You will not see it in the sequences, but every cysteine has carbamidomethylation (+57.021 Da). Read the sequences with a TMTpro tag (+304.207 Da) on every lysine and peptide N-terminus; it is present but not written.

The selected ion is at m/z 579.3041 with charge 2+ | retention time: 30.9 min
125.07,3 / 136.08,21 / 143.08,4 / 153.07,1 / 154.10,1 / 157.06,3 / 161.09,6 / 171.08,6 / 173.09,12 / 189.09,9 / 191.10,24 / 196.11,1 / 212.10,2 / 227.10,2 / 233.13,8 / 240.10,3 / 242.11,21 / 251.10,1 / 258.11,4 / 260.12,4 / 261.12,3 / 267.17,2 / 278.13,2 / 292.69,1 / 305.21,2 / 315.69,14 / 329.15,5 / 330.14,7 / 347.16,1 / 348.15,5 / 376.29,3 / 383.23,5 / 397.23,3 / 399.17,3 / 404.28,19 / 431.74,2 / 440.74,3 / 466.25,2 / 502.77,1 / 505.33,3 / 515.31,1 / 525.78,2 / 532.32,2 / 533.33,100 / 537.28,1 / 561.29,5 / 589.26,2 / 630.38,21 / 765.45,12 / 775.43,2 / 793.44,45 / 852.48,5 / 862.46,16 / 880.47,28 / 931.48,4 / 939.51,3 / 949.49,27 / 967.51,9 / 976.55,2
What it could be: {"VEPYSSTA": 0.99}
Mods: only the fixed ones
Calculated monoisotopic mass: 1156.5937 Da
Precursor mass error: -0.0 ppm
Share of listed intensity explained: 80%
Backbone bonds with an ion: 6 of 7
Organism: Mus musculus
Termini: one end was not made by the enzyme
Order taken from the database: T7-A8
Marked peaks:
m/z 136.08: immonium Y
m/z 161.09: internal-ST-CO
m/z 171.08: internal-ST-H2O
m/z 173.09: y2-H2O
m/z 189.09: internal-ST
m/z 191.10: y2
m/z 227.10: internal-EP
m/z 233.13: internal-PY-CO
m/z 251.10: internal-YS
m/z 260.12: y3-H2O
m/z 261.12: internal-PY
m/z 278.13: y3
m/z 305.21: whole tag
m/z 330.14: internal-PYS-H2O
m/z 347.16: y4-H2O
m/z 348.15: internal-PYS
m/z 376.29: a1
m/z 404.28: b1
m/z 505.33: a2
m/z 515.31: b2-H2O
m/z 533.33: b2
m/z 630.38: b3
m/z 765.45: a4
m/z 775.43: b4-H2O
m/z 793.44: b4
m/z 852.48: a5
m/z 862.46: b5-H2O
m/z 880.47: b5
m/z 939.51: a6
m/z 949.49: b6-H2O
m/z 967.51: b6

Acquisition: Sample origin: Mus musculus. Recorded for this sample: extract: streptavidin-enriched biotinylated proteins; fraction: fraction 2. Digested with trypsin. These are HCD spectra.